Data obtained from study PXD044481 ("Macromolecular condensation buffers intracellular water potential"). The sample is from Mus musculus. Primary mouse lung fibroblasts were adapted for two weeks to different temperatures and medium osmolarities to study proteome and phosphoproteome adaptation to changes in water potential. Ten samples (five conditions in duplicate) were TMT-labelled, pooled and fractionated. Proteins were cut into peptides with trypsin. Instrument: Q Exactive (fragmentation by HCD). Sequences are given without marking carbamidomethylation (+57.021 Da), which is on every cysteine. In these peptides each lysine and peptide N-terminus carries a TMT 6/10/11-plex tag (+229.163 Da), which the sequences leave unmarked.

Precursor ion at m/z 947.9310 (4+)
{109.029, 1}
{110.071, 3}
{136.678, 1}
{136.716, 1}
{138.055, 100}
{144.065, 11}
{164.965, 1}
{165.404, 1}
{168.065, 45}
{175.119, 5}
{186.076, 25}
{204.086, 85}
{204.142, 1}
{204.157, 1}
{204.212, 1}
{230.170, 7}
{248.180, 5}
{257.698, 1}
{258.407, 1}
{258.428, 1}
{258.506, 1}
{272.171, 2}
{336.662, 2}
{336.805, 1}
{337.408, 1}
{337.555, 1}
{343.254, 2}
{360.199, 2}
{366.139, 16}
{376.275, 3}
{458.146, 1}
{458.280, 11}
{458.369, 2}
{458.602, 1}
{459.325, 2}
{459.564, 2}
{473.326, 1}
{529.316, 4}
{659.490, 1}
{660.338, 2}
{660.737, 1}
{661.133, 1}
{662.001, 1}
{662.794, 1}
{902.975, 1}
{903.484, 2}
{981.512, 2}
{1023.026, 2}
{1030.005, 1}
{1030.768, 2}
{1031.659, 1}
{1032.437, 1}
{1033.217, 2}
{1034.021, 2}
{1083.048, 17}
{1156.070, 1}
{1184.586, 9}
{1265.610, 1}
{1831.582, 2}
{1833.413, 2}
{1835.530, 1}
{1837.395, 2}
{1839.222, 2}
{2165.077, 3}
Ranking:
1. LDAPTNLQFVNETDR plus an N-glycan near 1826 Da; its composition is open, taking the precursor as the M+1 isotope peak: 90%
Neutral mass: 3787.695 Da
Fragment annotation: 175.12 is y1 | 343.25 is b1 | 458.28 is b2 | 529.32 is b3 | 138.06 is oxonium HexNAc fragment | 144.07 is oxonium HexNAc fragment | 168.07 is oxonium HexNAc-2H2O | 186.08 is oxonium HexNAc-H2O | 204.09 is oxonium HexNAc | 366.14 is oxonium HexHexNAc | 981.51 is Y0^2 | 1083.05 is Y1^2 | 1184.59 is Y2^2 | 1265.61 is Y3^2 | 2165.08 is Y1 | 230.17 is tag ion